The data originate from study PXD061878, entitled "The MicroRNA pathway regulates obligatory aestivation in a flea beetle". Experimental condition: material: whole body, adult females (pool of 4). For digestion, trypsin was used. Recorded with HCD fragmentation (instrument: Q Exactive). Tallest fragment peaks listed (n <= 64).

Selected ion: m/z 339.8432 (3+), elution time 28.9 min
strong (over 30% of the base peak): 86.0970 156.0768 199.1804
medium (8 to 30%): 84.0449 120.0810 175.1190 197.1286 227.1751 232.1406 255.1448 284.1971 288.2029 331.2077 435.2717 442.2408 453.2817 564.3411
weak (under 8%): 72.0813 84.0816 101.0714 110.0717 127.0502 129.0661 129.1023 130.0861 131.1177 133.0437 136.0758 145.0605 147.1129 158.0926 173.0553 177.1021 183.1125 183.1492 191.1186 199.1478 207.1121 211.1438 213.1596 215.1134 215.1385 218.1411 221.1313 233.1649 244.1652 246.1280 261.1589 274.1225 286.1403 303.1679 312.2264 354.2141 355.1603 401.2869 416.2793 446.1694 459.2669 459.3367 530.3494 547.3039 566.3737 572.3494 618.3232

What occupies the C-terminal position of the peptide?
R (arginine).

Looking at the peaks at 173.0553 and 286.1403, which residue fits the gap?
Observed 113.0850, residue mass 113.0841, matched to leucine or isoleucine (L/I).

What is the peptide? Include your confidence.
GDLC(cam)IQVGR (prob. 0.99)

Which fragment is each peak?
72.0813 is imm(V) | 84.0449 is imm(Q-NH3) | 86.0970 is imm(L/I) | 101.0714 is imm(Q) | 133.0437 is imm(C(cam)) | 145.0605 is a2 | 158.0926 is y1-NH3 | 173.0553 is b2 | 175.1190 is y1 | 215.1134 is y2-NH3 | 232.1406 is y2 | 286.1403 is b3 | 331.2077 is y3 | 442.2408 is y4-NH3 | 446.1694 is b4 | 459.2669 is y4 | 572.3494 is y5

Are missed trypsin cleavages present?
Zero missed sites.

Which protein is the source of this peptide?
Nucleoside diphosphate kinase (PSYICH_LOCUS7384, A0A9P0CVI2), residues 165 to 173.

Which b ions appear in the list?
b2, b3 and b4.